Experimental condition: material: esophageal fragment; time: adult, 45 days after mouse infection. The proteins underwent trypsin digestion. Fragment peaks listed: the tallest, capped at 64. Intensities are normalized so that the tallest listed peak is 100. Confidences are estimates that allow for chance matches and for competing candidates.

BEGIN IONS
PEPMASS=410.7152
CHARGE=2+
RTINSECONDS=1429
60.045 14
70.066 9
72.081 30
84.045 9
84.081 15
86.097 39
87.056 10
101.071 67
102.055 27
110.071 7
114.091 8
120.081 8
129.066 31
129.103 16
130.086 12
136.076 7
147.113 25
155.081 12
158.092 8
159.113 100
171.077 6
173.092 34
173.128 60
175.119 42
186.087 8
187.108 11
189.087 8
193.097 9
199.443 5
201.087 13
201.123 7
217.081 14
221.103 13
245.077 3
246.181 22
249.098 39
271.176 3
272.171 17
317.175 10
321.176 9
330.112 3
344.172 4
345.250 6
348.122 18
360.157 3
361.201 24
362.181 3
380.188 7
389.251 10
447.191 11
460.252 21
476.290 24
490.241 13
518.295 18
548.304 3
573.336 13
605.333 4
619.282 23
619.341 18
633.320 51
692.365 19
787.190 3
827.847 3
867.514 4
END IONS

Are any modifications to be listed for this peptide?
No reportable modification.

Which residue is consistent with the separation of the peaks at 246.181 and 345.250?
The difference is 99.069, which corresponds to valine (V), residue mass 99.068.

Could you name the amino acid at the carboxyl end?
Residue: lysine (K).

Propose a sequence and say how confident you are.
GASEMVVK - 0.99

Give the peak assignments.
{"101.071": "a2", "129.066": "b2", "72.081": "Imm-V", "102.055": "Imm-E", "147.113": "y1", "476.290": "y4", "246.181": "y2", "692.365": "y6", "348.122": "internal SEM", "129.103": "y1-H2O", "84.081": "Imm-K-NH3", "60.045": "Imm-S", "130.086": "y1-NH3", "447.191": "internal SEMV", "84.045": "Imm-E-H2O", "345.250": "y3", "605.333": "y5", "360.157": "internal EMV", "330.112": "internal SEM-H2O"}